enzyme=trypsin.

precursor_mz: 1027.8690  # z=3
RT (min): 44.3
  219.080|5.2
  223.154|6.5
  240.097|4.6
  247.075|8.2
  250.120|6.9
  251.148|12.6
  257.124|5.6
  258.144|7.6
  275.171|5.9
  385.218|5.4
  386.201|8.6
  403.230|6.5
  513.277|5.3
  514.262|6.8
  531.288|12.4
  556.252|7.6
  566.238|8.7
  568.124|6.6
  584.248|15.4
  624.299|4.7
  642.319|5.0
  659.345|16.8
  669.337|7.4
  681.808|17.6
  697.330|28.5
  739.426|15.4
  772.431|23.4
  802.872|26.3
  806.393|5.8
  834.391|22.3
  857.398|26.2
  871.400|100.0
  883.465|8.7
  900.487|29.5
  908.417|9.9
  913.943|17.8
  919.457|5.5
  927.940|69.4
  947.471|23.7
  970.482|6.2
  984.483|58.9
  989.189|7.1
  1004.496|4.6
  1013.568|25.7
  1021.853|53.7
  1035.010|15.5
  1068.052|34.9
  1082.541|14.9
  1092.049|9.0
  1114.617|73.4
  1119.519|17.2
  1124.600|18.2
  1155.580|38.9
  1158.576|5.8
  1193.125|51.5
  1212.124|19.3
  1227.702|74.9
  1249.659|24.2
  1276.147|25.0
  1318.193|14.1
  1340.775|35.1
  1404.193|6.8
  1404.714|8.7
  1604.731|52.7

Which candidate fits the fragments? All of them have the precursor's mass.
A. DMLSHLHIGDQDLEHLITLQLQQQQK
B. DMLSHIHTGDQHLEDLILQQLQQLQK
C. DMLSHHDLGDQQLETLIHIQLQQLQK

Select A (DMLSHLHIGDQDLEHLITLQLQQQQK).

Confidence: confident
Identified fragments:
m/z 219.08: a2
m/z 223.15: int. HL-CO
m/z 247.08: b2
m/z 251.15: int. HL
m/z 257.12: int. QQ
m/z 258.14: y2-NH3
m/z 275.17: y2
m/z 385.22: y3-H2O
m/z 386.20: y3-NH3
m/z 403.23: y3
m/z 513.28: y4-H2O
m/z 514.26: y4-NH3
m/z 531.29: y4
m/z 556.25: a5
m/z 566.24: b5-H2O
m/z 584.25: b5
m/z 624.30: b11++
m/z 642.32: y5-NH3
m/z 659.35: y5
m/z 669.34: a6
m/z 681.81: b12++
m/z 697.33: b6
m/z 739.43: y12++
m/z 772.43: y6
m/z 802.87: b14++
m/z 806.39: a7
m/z 834.39: b7
m/z 871.40: b15++
m/z 883.47: y7-NH3
m/z 900.49: y7
m/z 927.94: b16++
m/z 947.47: b8
m/z 984.48: b17++
m/z 1004.50: b9
m/z 1013.57: y8
m/z 1021.85: parent-H2O+++
m/z 1035.01: b18++
m/z 1068.05: y18++
m/z 1082.54: b19-H2O++
m/z 1114.62: y9
m/z 1119.52: b10
m/z 1124.60: y19++
m/z 1155.58: b20++
m/z 1193.13: y20++
m/z 1212.12: b21++
m/z 1227.70: y10
m/z 1249.66: y21++
m/z 1276.15: b22++
m/z 1318.19: y22++
m/z 1340.78: y11
m/z 1404.19: b24++
m/z 1604.73: b14